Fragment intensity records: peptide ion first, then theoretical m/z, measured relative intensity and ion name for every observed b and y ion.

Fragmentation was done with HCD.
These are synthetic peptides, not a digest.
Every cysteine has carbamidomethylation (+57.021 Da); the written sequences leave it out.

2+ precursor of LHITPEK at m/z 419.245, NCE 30
251.150	100.0% "b2+"
362.703	97.0% "y6++"
373.208	82.0% "y3+"
147.113	41.0% "y1+"
587.340	34.0% "y5+"
474.256	33.0% "y4+"
364.234	23.0% "b3+"
465.282	14.0% "b4+"
691.377	8.0% "b6+"
724.399	7.0% "y6+"
276.155	6.0% "y2+"

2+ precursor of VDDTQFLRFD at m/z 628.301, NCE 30
697.367	100.0% "y5+"
1041.500	63.0% "y8+"
437.214	57.0% "y3+"
825.425	56.0% "y6+"
1156.527	53.0% "y9+"
215.103	45.0% "b2+"
550.298	45.0% "y4+"
926.473	36.0% "y7+"
330.130	28.0% "b3+"
281.113	19.0% "y2+"
431.177	18.0% "b4+"
975.489	16.0% "b8+"
559.236	6.0% "b5+"
488.248	5.0% "b8++"
706.304	4.0% "b6+"
134.045	2.0% "y1+"
463.740	2.0% "y7++"
413.216	1.0% "y6++"

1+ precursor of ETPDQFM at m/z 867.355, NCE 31
637.265	100.0% "y5+"
425.185	27.0% "y3+"
150.058	24.0% "y1+"
297.127	14.0% "y2+"
571.236	12.0% "b5+"
718.304	7.0% "b6+"
231.098	6.0% "b2+"
540.212	4.0% "y4+"
738.313	3.0% "y6+"

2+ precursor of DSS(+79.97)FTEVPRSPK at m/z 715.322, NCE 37
584.352	100.0% "y5+"
913.510	40.0% "y8+"
683.420	38.0% "y6+"
812.462	31.0% "y7+"
1060.579	16.0% "y9+"
244.166	10.0% "y2+"
331.198	6.0% "y3+"
457.259	5.0% "y8++"
487.299	5.0% "y4+"
147.113	4.0% "y1+"
203.066	4.0% "b2+"
530.793	4.0% "y9++"
370.065	3.0% "b3+"
342.214	1.0% "y6++"

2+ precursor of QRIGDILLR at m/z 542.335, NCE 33
175.119	100.0% "y1+"
514.371	100.0% "y4+"
570.299	100.0% "b5+"
799.504	47.0% "y7+"
796.468	41.0% "b7+"
686.420	36.0% "y6+"
909.552	31.0% "b8+"
683.383	28.0% "b6+"
285.167	14.0% "b2+"
401.287	13.0% "y3+"
288.203	10.0% "y2+"
342.195	8.0% "b6++"
629.398	8.0% "y5+"
478.306	7.0% "y8++"

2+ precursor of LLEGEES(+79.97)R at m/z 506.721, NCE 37
227.175	100.0% "b2+"
175.119	99.0% "y1+"
657.224	32.0% "y5+"
786.267	25.0% "y6+"
342.117	12.0% "y2+"

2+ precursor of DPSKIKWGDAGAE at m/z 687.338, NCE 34
148.060	100.0% "y1+"
629.825	59.0% "y12++"
213.087	49.0% "b2+"
219.098	46.0% "y2+"
833.379	43.0% "y8+"
300.119	37.0% "b3+"
946.463	36.0% "y9+"
541.298	31.0% "b5+"
428.214	28.0% "b4+"
705.284	23.0% "y7+"
1161.590	21.0% "y11+"
1074.558	19.0% "y10+"
456.751	15.0% "b8++"
912.494	12.0% "b8+"
276.119	11.0% "y3+"
347.156	11.0% "y4+"
578.293	10.0% "b11++"
581.299	9.0% "y11++"
613.812	9.0% "b12++"
537.783	8.0% "y10++"
549.783	6.0% "b10++"
1027.521	6.0% "b9+"
1098.558	6.0% "b10+"
669.393	5.0% "b6+"
514.264	4.0% "b9++"
855.472	4.0% "b7+"
1226.616	4.0% "b12+"
519.205	3.0% "y6+"

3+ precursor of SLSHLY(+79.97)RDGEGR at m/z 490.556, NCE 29
635.272	100.0% "y10++"
523.227	36.0% "y8++"
591.756	26.0% "y9++"
466.685	14.0% "y7++"
201.123	13.0% "b2+"
418.204	10.0% "y4+"
232.140	8.0% "y2+"
425.214	3.0% "b4+"
526.732	3.0% "b8++"
175.119	2.0% "y1+"
288.155	2.0% "b3+"
533.231	2.0% "y5+"
619.764	2.0% "b10++"
691.814	2.0% "y11++"
932.362	2.0% "y7+"
345.170	1.0% "y6++"

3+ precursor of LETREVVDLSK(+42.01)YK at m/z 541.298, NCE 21
690.380	100.0% "y11++"
795.425	78.0% "y6+"
567.314	58.0% "y4+"
728.394	42.0% "b6+"
754.901	38.0% "y12++"
471.748	37.0% "b8++"
364.701	28.0% "b6++"
680.398	28.0% "y5+"
942.489	26.0% "b8+"
414.235	23.0% "b7++"
243.134	20.0% "b2+"
894.493	18.0% "y7+"
827.462	15.0% "b7+"
528.290	14.0% "b9++"
447.750	12.0% "y7++"
480.282	11.0% "y3+"
340.703	10.0% "y5++"
398.216	10.0% "y6++"
310.176	6.0% "y2+"
629.325	5.0% "b5+"
284.160	3.0% "y4++"
571.806	3.0% "b10++"
639.856	3.0% "y10++"
1055.573	3.0% "b9+"
147.113	2.0% "y1+"
315.166	2.0% "b5++"
738.391	2.0% "b12++"
656.859	1.0% "b11++"